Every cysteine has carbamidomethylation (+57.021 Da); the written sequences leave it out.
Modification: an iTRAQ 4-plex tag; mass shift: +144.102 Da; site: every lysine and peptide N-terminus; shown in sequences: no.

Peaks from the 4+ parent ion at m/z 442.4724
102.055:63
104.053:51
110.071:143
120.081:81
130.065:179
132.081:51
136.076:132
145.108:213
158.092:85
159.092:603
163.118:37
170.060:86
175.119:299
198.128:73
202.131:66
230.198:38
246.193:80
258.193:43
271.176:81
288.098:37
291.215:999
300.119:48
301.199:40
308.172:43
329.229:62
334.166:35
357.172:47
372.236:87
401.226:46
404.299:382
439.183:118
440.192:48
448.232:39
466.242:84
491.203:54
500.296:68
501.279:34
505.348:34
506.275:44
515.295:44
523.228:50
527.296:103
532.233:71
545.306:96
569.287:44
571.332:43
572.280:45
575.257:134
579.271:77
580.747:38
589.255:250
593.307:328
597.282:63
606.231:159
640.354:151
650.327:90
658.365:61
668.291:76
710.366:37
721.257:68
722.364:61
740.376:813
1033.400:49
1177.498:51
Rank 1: GCEDDRVSNWLK (confident, 99%)
Chemical formula: C69[13C]6H119N21[15N]2O24S
Calculated mass: 1765.8661 Da
Mass error: -3.2 ppm
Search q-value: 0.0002
From protein: Acrosin-binding protein (Acrbp, Q3V140)
Location: 447-458
Protein's organism: Mus musculus
Precursor neutral mass: 1765.860 Da
What each peak is: 102.055 is E immonium | 145.108 is tag ion | 159.092 is W immonium | 202.131 is b1 | 291.215 is y1 | 334.166 is a2 | 404.299 is y2 | 439.183 is b6++ | 491.203 is b3 | 523.228 is b8-H2O++ | 532.233 is b8++ | 580.747 is b9-NH3++ | 589.255 is b9++ | 606.231 is b4 | 721.257 is b5 | 1177.498 is b9

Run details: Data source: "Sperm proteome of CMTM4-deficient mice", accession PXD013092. Sample: Mus musculus. Sample conditions: material: sperm; itraq mix: Cmtm4 knockout and wild type. Enzyme: trypsin. Run on Q Exactive.